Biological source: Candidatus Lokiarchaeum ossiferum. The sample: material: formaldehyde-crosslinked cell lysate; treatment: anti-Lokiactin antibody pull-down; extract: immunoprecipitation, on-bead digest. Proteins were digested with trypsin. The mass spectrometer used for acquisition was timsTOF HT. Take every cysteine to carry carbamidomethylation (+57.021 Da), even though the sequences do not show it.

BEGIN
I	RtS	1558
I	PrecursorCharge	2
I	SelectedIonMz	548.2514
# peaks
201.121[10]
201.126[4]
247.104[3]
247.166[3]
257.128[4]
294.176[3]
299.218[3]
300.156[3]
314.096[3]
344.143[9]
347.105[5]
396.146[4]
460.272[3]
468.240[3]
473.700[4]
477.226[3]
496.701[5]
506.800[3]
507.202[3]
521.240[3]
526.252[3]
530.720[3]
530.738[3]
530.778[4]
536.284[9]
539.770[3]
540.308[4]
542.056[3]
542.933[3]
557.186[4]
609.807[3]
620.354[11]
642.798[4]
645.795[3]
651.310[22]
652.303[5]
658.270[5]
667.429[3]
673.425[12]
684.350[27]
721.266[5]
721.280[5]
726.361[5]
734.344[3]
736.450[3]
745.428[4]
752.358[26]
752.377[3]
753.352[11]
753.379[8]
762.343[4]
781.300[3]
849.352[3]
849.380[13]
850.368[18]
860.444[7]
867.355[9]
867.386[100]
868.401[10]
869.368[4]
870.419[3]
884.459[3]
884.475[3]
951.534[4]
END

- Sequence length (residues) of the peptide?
  9 residues long.

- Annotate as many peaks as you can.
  {"536.28": "y4+", "651.31": "y5+ +D", "752.36": "y6+ +T", "867.39": "y7+ +D", "344.14": "b3+ +DLD", "734.34": "y6-H2O+", "849.38": "y7-H2O+", "201.12": "a2+"}

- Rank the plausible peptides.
  DLDTDQNFK (secure)

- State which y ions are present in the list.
  y4, y5, y6 and y7.

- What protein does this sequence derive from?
  Chromosome partition protein Smc (NEF87_003143, A0ABY6HTL7), residues 112 to 120.

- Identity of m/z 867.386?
  The peak at m/z 867.386 belongs to y7+, i.e. the last 7 residues (DTDQNFK), charge 1+.

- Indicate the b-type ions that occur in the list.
  b3.